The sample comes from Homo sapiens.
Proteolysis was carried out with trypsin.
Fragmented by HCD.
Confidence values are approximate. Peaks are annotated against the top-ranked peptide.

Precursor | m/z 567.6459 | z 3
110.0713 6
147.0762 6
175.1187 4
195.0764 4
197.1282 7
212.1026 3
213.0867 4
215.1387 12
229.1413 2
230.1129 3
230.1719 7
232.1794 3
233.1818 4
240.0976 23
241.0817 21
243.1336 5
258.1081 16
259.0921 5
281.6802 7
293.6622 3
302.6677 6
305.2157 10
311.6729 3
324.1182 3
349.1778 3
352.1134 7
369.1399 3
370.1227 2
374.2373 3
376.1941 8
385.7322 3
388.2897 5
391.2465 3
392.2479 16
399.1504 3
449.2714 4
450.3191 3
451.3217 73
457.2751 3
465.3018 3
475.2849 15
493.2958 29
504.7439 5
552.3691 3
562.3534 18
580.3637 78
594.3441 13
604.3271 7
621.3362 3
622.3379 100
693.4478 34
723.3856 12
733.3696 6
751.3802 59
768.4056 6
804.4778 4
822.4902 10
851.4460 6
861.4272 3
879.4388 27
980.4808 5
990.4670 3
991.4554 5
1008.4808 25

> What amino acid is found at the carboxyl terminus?
Lysine, K.

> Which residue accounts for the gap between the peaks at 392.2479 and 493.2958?
The gap comes to 101.0479. The residue that fits is threonine (T), residue mass 101.0477.

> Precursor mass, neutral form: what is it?
M = (m/z − 1.00728) × 3 = 1699.916 Da.

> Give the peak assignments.
internal EL-CO (215.14) | internal EQ-CO (230.11) | internal EQ-H2O (240.10) | internal EE-H2O (241.08) | internal EL (243.13) | internal EQ (258.11) | internal EE (259.09) | y2-H2O++ (281.68) | tag ion (305.22) | b1 (392.25) | y1 (451.32) | a2 (465.30) | b2-H2O (475.28) | b2 (493.30) | y2-H2O (562.35) | y2 (580.36) | a3 (594.34) | b3-H2O (604.33) | b3 (622.34) | y3 (693.45) | a4 (723.39) | b4-H2O (733.37) | b4 (751.38) | y4-H2O (804.48) | y4 (822.49) | a5 (851.45) | b5-H2O (861.43) | b5 (879.44) | a6 (980.48) | b6-H2O (990.47) | b6-NH3 (991.46) | b6 (1008.48)

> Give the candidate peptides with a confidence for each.
[TMTpro]-STEEQELEK[TMTpro] 99%

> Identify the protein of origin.
Targeting protein for Xklp2 (TPX2, Q9ULW0), residues 209 to 217.